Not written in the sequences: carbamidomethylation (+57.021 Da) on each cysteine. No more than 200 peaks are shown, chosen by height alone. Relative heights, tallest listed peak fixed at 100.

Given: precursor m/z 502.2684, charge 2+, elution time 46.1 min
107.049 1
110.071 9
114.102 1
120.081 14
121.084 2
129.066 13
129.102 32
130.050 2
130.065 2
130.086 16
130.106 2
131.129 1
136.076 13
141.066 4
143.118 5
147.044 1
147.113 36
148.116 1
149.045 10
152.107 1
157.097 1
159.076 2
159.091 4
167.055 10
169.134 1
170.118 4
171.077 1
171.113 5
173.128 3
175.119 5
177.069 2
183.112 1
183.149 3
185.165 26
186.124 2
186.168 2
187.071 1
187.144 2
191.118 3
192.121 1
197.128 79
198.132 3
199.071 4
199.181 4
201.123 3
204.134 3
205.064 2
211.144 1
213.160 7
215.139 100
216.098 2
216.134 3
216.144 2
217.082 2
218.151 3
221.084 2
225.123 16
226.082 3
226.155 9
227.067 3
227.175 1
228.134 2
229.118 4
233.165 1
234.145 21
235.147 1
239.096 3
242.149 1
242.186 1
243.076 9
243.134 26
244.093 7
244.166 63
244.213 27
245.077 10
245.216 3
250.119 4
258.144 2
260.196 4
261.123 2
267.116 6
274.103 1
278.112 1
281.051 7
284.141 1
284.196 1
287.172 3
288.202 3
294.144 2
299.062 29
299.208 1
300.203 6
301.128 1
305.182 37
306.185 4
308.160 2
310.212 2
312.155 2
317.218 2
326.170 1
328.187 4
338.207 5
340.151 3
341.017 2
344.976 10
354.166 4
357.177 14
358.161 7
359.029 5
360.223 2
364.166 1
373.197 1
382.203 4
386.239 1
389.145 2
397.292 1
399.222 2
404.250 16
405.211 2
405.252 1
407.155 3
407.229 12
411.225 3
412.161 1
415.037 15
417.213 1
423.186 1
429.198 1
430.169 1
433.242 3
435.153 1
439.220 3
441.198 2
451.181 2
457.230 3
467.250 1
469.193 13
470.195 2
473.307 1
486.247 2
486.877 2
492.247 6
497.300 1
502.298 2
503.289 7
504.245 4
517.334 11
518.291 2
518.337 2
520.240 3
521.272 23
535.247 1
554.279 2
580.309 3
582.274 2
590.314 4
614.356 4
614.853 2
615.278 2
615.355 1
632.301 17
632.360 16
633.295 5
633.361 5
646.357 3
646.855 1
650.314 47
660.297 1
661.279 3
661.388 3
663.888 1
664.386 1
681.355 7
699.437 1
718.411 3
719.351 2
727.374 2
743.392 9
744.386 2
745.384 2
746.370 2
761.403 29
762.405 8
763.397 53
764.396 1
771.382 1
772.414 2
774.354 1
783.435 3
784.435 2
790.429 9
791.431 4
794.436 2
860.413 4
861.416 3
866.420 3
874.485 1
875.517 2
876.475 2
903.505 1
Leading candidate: EIEDLVASK
Assignment confidence: 0.99
Modifications: none
Calculated mass: 1002.5233 Da
Intensity explained: 34%
Cleavages seen: 8 of 8
Protein: Phosphoglucomutase/phosphomannomutase family protein (EHI_185280, C4M3Z6)
Protein positions: 34-42
Taxon: Entamoeba histolytica
Neutral mass: 1002.522 Da
Residues the ladder does not order: none
What each peak is: [(129.102, "y1-H2O"), (130.086, "y1-NH3"), (147.113, "y1"), (148.116, "y1 13C"), (215.139, "a2"), (216.134, "y2-H2O"), (216.144, "a2 13C"), (225.123, "b2-H2O"), (234.145, "y2"), (235.147, "y2 13C"), (243.134, "b2"), (258.144, "internal VAS"), (284.196, "internal LVA"), (287.172, "y3-H2O"), (305.182, "y3"), (306.185, "y3 13C"), (328.187, "internal DLV"), (340.151, "internal IED-H2O"), (354.166, "b3-H2O"), (358.161, "internal IED"), (386.239, "y4-H2O"), (399.222, "internal DLVA"), (404.250, "y4"), (405.252, "y4 13C"), (457.230, "internal EDLV"), (469.193, "b4-H2O"), (470.195, "b4-H2O 13C"), (517.334, "y5"), (518.337, "y5 13C"), (582.274, "b5-H2O"), (614.356, "y6-H2O"), (615.355, "y6-H2O 13C"), (632.360, "y6"), (633.361, "y6 13C"), (743.392, "y7-H2O"), (761.403, "y7"), (762.405, "y7 13C"), (874.485, "y8")]
Further peaks fit a co-eluting peptide: ELLENYPK, 2+, precursor 503.27. Ions: y2 244.166, y3 407.229, y4 521.272, y5 650.314, y6 763.397

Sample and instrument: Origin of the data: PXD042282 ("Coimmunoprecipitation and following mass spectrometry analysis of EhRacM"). The sample material stems from Entamoeba histolytica HM-1:IMSS. DSP crosslinking, anti-HA agarose immunoprecipitation, HA-peptide elution; SP3 cleanup, reduction/alkylation, on-bead trypsin digestion; nanoLC C18 reverse-phase, Orbitrap Fusion Lumos DDA with HCD; Mascot/Scaffold search. Sample details: strain: HM-1:IMSS; material: trophozoites; genotype: HA-EhRacM overexpression; treatment: DSP crosslinking; medium: BIS medium; extract: anti-HA co-immunoprecipitation eluate. enzyme=trypsin. Mass spectrometer used: Orbitrap Fusion Lumos.